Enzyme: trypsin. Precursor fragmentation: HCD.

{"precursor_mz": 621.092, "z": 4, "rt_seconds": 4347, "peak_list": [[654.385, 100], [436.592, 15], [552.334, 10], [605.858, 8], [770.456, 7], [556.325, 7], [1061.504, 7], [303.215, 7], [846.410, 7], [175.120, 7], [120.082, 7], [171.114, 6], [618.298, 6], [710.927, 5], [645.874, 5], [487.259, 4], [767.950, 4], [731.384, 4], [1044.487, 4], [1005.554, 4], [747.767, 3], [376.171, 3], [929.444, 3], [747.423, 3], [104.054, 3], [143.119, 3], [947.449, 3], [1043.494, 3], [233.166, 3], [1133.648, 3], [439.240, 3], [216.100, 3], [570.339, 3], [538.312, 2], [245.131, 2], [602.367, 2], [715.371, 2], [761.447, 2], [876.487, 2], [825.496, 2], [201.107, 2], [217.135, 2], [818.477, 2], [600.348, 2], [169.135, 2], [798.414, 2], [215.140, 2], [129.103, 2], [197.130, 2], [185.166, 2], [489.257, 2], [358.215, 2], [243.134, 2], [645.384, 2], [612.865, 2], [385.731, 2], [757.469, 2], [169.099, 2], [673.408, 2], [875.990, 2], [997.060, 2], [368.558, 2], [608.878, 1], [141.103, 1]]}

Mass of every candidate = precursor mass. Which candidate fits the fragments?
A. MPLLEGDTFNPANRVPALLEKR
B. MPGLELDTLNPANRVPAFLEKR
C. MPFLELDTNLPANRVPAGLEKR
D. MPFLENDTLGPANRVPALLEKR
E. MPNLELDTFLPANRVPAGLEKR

The answer is C. b and y ions matched in the spectrum: 2 for A, 2 for B, 21 for C, 8 for D and 12 for E.

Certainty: secure, 99%
Matched peaks: y12^2 = 654.385; y12^3 = 436.592; y11^2 = 605.858; y7 = 770.456; b9 = 1061.504; y2 = 303.215; b7 = 846.410; y1 = 175.120; imm. F = 120.082; internal-GL = 171.114; b5 = 618.298; y13^2 = 710.927; y12-NH3^2 = 645.874; internal-PFLE = 487.259; y14^2 = 767.950; b6 = 731.384; b9-NH3 = 1044.487; b3 = 376.171; b8-H2O = 929.444; imm. M = 104.054; internal-GL-CO = 143.119; b9-H2O = 1043.494; internal-TN = 216.100; y10^2 = 570.339; internal-PANRV = 538.312; internal-PF = 245.131; y5 = 602.367; internal-PFLELD = 715.371; y16^2 M+1 = 876.487; a2 = 201.107; internal-PF-CO = 217.135; y15^2 = 818.477; internal-VP-CO = 169.135; internal-LE-CO = 215.140; internal-VP = 197.130; b4 = 489.257; internal-PFL = 358.215; internal-LE = 243.134; y12-H2O^2 = 645.384; y7^2 = 385.731; internal-PA = 169.099; y6 = 673.408; y16^2 = 875.990; y18^2 = 997.060; internal-PA-CO = 141.103